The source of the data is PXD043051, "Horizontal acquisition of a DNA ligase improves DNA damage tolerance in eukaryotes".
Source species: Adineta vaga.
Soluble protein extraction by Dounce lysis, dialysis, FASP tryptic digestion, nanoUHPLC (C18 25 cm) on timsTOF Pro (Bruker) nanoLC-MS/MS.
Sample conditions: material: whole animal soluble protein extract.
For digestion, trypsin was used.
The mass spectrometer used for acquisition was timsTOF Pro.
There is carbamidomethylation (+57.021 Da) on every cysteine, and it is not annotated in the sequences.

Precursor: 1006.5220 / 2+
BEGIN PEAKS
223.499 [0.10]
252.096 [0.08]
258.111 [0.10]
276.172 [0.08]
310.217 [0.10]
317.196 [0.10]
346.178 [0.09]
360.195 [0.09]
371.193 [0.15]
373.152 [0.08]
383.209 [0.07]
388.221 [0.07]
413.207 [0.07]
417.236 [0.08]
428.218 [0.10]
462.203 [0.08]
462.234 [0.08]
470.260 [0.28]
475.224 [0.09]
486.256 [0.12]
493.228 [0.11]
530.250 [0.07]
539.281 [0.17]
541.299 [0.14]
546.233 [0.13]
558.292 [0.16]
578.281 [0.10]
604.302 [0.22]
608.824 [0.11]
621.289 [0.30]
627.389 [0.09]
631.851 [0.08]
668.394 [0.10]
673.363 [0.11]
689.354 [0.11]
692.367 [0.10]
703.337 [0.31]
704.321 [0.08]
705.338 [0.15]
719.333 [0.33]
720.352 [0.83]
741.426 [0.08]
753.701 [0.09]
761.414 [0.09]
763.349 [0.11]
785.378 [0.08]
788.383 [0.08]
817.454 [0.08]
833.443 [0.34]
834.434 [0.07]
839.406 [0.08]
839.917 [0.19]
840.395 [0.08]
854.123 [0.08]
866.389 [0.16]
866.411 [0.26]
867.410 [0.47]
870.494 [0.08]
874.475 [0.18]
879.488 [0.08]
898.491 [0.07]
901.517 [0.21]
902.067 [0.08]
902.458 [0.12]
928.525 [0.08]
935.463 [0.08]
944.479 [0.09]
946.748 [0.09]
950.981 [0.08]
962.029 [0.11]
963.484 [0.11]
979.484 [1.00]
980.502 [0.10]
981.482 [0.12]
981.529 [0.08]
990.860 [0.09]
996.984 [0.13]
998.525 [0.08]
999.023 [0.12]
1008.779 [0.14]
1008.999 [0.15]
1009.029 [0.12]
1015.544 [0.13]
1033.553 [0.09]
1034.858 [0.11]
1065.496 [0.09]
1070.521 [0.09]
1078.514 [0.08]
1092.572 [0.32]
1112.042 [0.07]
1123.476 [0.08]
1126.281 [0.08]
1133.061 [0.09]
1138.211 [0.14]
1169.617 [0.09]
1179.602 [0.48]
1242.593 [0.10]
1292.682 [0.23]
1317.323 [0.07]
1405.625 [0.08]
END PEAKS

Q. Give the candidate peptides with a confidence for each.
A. {"YSLEQVISLLFDDSNLR": "99%"}

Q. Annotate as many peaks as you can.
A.
346.178: b3-H2O
371.193: int. LEQ
470.260: int. LEQV
475.224: b4-H2O
493.228: b4
604.302: y5
621.289: b5
692.367: a6
703.337: b6-NH3
719.333: y6
720.352: b6
833.443: b7
866.411: y7
902.458: b8-H2O
979.484: y8
1015.544: b9-H2O
1033.553: b9
1092.572: y9
1179.602: y10
1292.682: y11

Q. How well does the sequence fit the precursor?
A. Theory gives m/z 1006.5204; the error is then +1.6 ppm.

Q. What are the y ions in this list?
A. y5, y6, y7, y8, y9, y10 and y11.

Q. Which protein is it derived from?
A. Cystathionine beta-synthase (EDS130_LOCUS18287, A0A814LM04, Adineta ricciae), residues 55 to 71 (other genes whose proteins hold it: 8).

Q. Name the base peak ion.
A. It is y8 at m/z 979.484: the last 8 residues (LFDDSNLR), charge 1+.